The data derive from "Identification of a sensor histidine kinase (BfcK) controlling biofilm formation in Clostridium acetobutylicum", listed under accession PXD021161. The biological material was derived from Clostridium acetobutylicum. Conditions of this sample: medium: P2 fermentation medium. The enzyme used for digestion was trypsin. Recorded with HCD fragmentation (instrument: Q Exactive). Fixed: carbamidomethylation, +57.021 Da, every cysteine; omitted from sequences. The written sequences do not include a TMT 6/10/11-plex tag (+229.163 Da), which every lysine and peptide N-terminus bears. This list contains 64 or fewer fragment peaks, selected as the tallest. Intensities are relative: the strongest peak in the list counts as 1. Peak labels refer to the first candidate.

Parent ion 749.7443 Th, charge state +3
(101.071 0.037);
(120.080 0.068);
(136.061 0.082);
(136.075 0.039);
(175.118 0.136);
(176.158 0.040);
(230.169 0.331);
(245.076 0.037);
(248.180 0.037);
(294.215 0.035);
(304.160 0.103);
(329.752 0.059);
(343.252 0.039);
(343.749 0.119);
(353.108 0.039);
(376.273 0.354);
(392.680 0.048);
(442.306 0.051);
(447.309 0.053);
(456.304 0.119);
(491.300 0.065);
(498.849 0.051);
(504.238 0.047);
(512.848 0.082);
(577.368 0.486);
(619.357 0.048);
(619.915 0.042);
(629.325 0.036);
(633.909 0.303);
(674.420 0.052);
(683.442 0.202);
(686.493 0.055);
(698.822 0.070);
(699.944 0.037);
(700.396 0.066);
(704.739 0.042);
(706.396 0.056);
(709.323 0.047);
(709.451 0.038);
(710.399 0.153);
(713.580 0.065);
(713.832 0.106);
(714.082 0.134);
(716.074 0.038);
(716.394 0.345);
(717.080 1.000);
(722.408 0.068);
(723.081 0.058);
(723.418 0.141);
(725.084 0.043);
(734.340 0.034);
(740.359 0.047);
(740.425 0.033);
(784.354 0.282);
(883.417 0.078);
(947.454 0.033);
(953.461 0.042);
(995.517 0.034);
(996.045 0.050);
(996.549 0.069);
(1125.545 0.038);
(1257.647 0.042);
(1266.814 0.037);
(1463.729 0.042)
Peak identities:
- 101.071: Q immonium
- 175.118: y1
- 230.169: cleaved tag
- 294.215: b1²⁺
- 304.160: y2
- 343.749: b2²⁺
- 392.680: y7-H3PO4²⁺
- 456.304: b4²⁺
- 504.238: y4
- 512.848: b5²⁺
- 577.368: b6²⁺
- 633.909: b7²⁺
- 683.442: b8²⁺
- 686.493: b2
- 717.080: precursor-H3PO4³⁺
- 784.354: y7-H3PO4
- 883.417: y8-H3PO4
- 1125.545: y10-H3PO4
- 1266.814: b7
- 1463.729: y13-H3PO4
Putative IDs:
1) KVPQLEIVPNS[+79.9663]AEER (secure, 99%)
Modified residues: phosphorylation on S11
Elemental formula: C90[13C]8H166N23[15N]2O32P
Calculated mass: 2246.2077 Da
Backbone bonds with an ion: 10 of 14
Protein match: Alpha-S1-casein (CSN1S1, P02662)
Protein's organism: Bos taurus
Observed mass: 2246.211 Da
Stretches of unproven order: P3-Q4, P9-S11, A12-E13